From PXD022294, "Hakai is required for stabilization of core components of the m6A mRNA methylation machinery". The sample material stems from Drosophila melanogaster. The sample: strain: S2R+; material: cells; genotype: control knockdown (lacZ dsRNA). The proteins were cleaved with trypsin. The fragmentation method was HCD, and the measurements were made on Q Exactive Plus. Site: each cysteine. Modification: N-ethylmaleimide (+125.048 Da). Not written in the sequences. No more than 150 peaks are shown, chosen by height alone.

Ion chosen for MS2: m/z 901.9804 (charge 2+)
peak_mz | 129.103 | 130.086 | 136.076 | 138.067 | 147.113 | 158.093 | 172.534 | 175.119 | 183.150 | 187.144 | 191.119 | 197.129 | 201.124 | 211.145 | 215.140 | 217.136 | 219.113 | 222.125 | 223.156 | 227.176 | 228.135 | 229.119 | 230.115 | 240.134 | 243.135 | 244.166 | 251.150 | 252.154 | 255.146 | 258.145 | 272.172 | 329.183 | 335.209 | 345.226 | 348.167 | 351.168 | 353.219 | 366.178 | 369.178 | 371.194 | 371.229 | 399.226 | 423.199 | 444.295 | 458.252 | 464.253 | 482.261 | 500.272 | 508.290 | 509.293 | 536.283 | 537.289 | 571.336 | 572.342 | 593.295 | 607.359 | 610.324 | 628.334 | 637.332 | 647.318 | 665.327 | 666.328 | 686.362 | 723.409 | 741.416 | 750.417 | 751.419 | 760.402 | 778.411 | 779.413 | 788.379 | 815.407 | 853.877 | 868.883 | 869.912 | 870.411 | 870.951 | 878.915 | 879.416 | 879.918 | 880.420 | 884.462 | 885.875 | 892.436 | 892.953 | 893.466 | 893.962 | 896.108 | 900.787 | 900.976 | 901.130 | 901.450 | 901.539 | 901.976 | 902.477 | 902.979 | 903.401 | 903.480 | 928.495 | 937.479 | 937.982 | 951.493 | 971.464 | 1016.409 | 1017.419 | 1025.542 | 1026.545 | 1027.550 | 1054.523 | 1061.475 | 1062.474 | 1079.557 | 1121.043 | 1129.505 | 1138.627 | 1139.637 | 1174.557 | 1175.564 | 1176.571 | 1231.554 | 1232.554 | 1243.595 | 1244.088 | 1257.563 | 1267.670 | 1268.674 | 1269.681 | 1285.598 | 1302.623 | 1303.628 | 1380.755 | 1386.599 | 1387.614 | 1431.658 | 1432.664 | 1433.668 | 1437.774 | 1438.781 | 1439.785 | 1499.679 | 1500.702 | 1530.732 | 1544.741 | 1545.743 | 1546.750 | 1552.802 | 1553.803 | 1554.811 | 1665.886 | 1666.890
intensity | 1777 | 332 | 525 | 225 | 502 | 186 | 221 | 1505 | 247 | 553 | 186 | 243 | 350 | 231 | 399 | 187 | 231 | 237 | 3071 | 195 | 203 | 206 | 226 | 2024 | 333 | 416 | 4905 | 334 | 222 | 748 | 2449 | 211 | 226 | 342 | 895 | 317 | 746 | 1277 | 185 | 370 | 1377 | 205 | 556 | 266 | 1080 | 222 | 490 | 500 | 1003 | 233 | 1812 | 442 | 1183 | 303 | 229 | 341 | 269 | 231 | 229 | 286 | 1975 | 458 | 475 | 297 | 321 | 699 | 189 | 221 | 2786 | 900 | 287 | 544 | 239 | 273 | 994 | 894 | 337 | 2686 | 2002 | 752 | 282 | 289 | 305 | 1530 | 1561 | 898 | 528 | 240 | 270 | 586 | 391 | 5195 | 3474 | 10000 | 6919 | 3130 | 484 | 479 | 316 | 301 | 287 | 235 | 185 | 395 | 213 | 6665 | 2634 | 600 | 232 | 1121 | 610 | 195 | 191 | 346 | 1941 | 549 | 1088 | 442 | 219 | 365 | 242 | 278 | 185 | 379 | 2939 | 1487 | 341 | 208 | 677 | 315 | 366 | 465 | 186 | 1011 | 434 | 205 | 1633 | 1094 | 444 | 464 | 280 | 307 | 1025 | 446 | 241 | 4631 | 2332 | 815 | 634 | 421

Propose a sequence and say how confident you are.
HLDGIELPGTYYVGIR - highly likely, 90%

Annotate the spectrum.
136.076: imm Y; 158.093: y1-NH3; 175.119: y1; 183.150: int LP-CO; 201.124: int LD-CO; 211.145: int LP; 215.140: int IE-CO; 223.156: a2; 229.119: int LD; 243.135: int IE; 251.150: b2; 252.154: b2 isotope; 345.226: y3; 348.167: b3-H2O; 366.178: b3; 399.226: int LDGI; 423.199: b4; 444.295: y4; 508.290: a5; 509.293: a5 isotope; 536.283: b5; 537.289: b5 isotope; 607.359: y5; 637.332: a6; 647.318: b6-H2O; 665.327: b6; 666.328: b6 isotope; 750.417: a7; 751.419: a7 isotope; 760.402: b7-H2O; 778.411: b7; 779.413: b7 isotope; 893.466: precursor-NH3²⁺; 893.962: precursor-NH3²⁺ isotope; 901.976: precursor²⁺; 902.477: precursor²⁺ isotope; 902.979: precursor²⁺ 2nd isotope; 903.480: precursor²⁺ 3rd isotope; 928.495: y8; 1025.542: y9; 1026.545: y9 isotope; 1027.550: y9 2nd isotope; 1138.627: y10; 1139.637: y10 isotope; 1267.670: y11; 1268.674: y11 isotope; 1269.681: y11 2nd isotope; 1380.755: y12; 1437.774: y13; 1438.781: y13 isotope; 1439.785: y13 2nd isotope; 1552.802: y14; 1553.803: y14 isotope; 1554.811: y14 2nd isotope; 1665.886: y15; 1666.890: y15 isotope

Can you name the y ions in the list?
y1, y3, y4, y5, y8, y9, y10, y11, y12, y13, y14 and y15.

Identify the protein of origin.
Brahma associated protein 170kD (Bap170, A1Z6M0), residues 745 to 760 (other genes whose proteins hold it: 1).

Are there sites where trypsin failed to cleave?
No, none.

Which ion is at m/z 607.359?
The peak at m/z 607.359 belongs to y5, i.e. the last 5 residues (YVGIR), charge 1+.